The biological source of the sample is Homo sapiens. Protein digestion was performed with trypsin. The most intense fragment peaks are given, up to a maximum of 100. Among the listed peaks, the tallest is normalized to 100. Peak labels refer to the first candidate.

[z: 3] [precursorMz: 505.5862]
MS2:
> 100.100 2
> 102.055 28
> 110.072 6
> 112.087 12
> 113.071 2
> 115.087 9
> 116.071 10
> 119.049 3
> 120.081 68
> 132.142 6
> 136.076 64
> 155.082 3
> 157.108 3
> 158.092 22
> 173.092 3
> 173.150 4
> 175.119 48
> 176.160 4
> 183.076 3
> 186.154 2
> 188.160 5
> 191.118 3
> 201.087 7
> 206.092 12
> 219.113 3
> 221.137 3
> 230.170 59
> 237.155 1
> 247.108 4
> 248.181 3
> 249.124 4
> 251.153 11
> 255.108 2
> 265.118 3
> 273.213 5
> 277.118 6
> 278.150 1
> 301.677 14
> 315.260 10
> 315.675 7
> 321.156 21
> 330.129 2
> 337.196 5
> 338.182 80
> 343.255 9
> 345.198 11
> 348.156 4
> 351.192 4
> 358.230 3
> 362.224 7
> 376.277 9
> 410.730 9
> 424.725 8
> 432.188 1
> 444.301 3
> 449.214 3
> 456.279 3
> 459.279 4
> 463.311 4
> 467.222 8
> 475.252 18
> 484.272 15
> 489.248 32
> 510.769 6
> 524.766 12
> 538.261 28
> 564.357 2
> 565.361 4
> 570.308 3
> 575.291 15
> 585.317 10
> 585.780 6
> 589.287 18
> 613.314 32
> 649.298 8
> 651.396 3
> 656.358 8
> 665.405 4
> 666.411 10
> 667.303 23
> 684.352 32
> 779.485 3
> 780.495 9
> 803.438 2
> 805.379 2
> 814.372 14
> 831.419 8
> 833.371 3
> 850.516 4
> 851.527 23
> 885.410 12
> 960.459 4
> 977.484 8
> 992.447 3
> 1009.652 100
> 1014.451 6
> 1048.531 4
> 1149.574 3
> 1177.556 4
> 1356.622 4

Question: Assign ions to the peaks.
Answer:
ion	m/z
y1 +R	175.119
y2 +Y	338.182
y3 +E	467.222
y4 +A	538.261
y5 +E	667.303
y6 +F	814.372
y7 +A	885.410
y8 +E	1014.451
y9(2+) +R	585.780
b1 +[TMT6plex]-D	345.198
b2(2+) +R	251.153
b3(2+) +E	315.675
b4(2+) +A	351.192
b5(2+) +F	424.725
b6 +E	977.484
b6(2+)	489.248
b7 +A	1048.531
b7(2+)	524.766
b8(2+) +E	589.287
y1-H2O	157.108
y1-NH3	158.092
y2-NH3	321.156
y3-H2O	449.214
y5-H2O	649.298
b2-NH3	484.272
b3-NH3	613.314
b4-NH3	684.352
b5-NH3	831.419
b6-NH3	960.459
EA-CO internal	173.092
EA-H2O internal	183.076
AF-CO internal	191.118
EA internal	201.087
AF internal	219.113
FE-CO internal	249.124
FE internal	277.118
EAE internal	330.129
EAF internal	348.156
imm E	102.055
imm R-NH3	112.087
imm F	120.081
imm Y	136.076
intact tag	230.170

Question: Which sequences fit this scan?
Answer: [TMT6plex]-DREAFEAEYR - 99%